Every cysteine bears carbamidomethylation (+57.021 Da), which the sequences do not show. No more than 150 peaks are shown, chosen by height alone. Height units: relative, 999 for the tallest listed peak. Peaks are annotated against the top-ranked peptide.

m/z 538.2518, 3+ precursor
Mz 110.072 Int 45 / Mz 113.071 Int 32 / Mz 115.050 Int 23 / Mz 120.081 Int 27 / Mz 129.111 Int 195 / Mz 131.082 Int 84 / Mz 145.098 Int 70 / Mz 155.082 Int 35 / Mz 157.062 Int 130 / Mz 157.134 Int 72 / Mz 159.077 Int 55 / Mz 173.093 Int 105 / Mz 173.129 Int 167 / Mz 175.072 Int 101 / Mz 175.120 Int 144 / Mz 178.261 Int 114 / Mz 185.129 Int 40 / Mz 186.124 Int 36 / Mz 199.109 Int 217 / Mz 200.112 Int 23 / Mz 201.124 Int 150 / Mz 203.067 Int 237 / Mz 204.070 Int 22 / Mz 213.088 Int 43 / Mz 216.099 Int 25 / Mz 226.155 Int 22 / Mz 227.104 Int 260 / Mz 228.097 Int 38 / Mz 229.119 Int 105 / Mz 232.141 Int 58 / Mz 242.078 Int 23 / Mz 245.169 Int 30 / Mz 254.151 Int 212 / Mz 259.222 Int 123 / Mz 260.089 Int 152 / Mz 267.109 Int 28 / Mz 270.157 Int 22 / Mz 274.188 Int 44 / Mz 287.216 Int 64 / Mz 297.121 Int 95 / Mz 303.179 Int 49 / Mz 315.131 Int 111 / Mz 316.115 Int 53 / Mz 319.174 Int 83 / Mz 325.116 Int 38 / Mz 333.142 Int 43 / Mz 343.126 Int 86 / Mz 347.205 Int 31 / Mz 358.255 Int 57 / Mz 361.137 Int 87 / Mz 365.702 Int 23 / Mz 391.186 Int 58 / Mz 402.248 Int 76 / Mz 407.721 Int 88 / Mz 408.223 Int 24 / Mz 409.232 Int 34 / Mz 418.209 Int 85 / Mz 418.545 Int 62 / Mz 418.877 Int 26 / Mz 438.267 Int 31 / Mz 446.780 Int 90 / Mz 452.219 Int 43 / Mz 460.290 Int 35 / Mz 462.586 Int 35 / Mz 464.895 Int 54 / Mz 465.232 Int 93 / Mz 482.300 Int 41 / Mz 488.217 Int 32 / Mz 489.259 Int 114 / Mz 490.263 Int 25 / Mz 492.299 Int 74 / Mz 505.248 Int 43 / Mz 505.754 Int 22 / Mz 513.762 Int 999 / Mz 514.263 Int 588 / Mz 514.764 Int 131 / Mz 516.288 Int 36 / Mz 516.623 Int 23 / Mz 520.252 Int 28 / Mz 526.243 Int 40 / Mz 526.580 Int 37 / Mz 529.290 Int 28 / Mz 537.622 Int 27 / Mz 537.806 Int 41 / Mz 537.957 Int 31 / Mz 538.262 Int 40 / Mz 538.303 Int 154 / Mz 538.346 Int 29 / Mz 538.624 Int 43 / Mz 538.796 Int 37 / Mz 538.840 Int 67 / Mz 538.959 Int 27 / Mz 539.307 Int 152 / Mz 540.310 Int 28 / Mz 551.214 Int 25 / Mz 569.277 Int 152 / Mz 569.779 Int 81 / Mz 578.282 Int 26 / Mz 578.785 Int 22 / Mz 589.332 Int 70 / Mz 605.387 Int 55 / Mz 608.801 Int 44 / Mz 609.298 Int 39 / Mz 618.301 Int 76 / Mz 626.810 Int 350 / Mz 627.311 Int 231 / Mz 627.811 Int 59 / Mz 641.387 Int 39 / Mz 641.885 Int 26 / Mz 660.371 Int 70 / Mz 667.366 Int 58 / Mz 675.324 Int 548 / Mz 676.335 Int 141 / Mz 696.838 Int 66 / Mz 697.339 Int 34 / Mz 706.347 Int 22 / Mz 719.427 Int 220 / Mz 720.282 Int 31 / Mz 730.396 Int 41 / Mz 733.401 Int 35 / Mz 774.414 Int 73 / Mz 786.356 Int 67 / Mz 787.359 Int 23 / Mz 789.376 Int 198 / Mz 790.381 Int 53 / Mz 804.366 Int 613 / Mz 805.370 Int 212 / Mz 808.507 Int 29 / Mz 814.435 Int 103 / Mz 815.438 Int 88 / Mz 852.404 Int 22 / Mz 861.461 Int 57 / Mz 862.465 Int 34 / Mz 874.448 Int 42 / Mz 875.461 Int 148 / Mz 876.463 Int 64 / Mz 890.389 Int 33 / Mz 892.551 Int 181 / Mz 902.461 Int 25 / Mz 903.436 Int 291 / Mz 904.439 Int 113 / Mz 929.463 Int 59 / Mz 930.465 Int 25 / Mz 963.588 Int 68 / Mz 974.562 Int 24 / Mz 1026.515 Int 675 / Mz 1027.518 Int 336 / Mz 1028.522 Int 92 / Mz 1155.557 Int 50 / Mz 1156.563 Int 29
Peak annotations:
ion	m/z
y1 +R	175.120
y2 +V	274.188
y3 +Q	402.248
y4^2+ +H	270.157
y5 +Q	667.366
y6 +F	814.435
y6^2+	407.721
y7 +D	929.463
y7^2+	465.232
y8 +P	1026.515
y8^2+	513.762
y9 +E	1155.557
y9^2+	578.282
y10^2+ +P	626.810
b2 +SD	203.067
b3 +G	260.089
b4 +T	361.137
y8-NH3^2+	505.248
y9-H2O^2+	569.277
y10-NH3^2+	618.301
y12-H2O^2+	696.838
b3-H2O	242.078
b4-H2O	343.126
a2	175.072
a4	333.142
internal PDFQ	488.217
imm H	110.072
imm F	120.081
b2 M+1	204.070
y6^2+ M+1	408.223
y8-NH3^2+ M+1	505.754
y8^2+ M+1	514.263
y8^2+ M+2	514.764
y9-H2O^2+ M+1	569.779
y9^2+ M+1	578.785
y10^2+ M+1	627.311
y10^2+ M+2	627.811
y12-H2O^2+ M+1	697.339
y6 M+1	815.438
y7 M+1	930.465
y8 M+1	1027.518
y8 M+2	1028.522
y9 M+1	1156.563
Call: SDGTPEPDFQHQVR [0.99]
Modified residues: none | Calculated mass: 1611.7277 Da | Precursor mass error: +3.6 ppm | Share of listed intensity explained: 40% | Bonds covered: 12 of 13 | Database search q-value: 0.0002 | Neutral mass: 1611.734 Da | Stretches of unproven order: S1-D2
Likely co-fragmented peptide: SLTNAELATR (2+, m/z 538.29): b2 201.124, y3 347.205, y4 460.290, y5 589.332, y6 660.371, y7 774.414, y8 875.461

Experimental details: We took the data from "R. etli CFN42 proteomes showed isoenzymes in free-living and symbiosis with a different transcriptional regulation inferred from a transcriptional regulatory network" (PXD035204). Sample species: Rhizobium etli CFN 42. Sample conditions: strain: CFN42; material: bacteroids from root nodules; setting: symbiosis with Phaseolus vulgaris; time: 18 days post-inoculation. Enzyme used for proteolysis: trypsin. Instrument: LTQ, HCD.